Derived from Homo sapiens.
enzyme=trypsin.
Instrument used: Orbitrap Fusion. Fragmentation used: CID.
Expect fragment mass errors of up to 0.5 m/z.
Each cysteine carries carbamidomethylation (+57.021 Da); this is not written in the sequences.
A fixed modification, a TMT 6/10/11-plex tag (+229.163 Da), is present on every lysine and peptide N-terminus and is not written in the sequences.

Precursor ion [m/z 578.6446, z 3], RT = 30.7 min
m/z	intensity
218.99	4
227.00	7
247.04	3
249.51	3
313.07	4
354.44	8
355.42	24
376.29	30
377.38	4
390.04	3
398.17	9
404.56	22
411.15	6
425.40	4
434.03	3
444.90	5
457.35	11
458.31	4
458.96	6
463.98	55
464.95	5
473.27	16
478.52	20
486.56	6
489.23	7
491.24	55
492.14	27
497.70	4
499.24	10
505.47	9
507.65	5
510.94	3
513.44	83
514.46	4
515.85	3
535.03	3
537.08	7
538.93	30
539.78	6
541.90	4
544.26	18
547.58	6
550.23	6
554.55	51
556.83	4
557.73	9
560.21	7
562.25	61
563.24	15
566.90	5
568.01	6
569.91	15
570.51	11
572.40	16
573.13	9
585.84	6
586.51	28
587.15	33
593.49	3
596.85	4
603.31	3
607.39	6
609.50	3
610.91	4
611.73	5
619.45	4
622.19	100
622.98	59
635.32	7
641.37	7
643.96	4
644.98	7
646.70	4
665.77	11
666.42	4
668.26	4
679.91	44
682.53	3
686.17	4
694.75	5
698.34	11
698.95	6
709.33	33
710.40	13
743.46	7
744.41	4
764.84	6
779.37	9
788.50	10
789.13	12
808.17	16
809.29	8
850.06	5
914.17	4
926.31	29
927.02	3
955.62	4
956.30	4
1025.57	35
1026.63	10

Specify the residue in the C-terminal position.
That is lysine (K).

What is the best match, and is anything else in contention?
TDYGLM[Oxidation]VFADK - near certain

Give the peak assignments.
* 376.29 = y1
* 491.24 = y2
* 562.25 = y3
* 709.33 = y4
* 355.42 = y4++
* 404.56 = y5++
* 478.52 = y6++
* 779.37 = b5
* 926.31 = b6
* 463.98 = b6++
* 1025.57 = b7
* 513.44 = b7++
* 587.15 = b8++
* 622.19 = b9++
* 679.91 = b10++
* 473.27 = y2-H2O
* 544.26 = y3-H2O
* 377.38 = y1 isotope
* 710.40 = y4 isotope
* 1026.63 = b7 isotope

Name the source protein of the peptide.
General transcription and DNA repair factor IIH helicase subunit XPD (ERCC2, P18074), residues 672 to 682.